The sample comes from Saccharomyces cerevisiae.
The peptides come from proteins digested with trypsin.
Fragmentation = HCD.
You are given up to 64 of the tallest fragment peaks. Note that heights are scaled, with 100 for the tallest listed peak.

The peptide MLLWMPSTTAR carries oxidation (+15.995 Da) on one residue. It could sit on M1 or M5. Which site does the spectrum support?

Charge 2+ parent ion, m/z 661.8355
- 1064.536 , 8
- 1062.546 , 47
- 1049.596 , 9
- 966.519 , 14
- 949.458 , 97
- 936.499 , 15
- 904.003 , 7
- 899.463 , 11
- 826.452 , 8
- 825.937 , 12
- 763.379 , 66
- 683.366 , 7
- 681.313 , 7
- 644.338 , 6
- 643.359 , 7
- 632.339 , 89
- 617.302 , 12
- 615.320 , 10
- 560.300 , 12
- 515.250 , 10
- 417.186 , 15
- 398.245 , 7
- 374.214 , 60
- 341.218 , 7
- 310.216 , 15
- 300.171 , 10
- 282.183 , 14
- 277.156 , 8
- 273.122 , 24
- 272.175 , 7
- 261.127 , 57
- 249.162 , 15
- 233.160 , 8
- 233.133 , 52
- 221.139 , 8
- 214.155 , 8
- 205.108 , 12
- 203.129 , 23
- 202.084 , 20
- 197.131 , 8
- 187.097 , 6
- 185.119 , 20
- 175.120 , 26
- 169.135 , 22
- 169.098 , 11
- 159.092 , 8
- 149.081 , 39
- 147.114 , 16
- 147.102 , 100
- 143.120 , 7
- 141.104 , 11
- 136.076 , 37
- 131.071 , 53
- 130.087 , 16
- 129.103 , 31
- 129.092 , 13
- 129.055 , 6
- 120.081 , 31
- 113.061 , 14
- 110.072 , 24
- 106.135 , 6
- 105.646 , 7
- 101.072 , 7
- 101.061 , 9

What is seen for b3 at 374.214, y7 at 763.379 and y8 at 949.458 fits M1 and does not fit M5. The site is M1, that is, M[Oxidation]LLWMPSTTAR.

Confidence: 0.99
Marked peaks:
- y1, 175.120
- y6, 632.339
- y7, 763.379
- y8, 949.458
- y9, 1062.546
- b2, 261.127
- b3, 374.214
- b4, 560.300
- y6-NH3, 615.320
- b2-CH4SO, 197.131
- b3-CH4SO, 310.216
- a2, 233.133
- internal MPST, 417.186
- W immonium, 159.092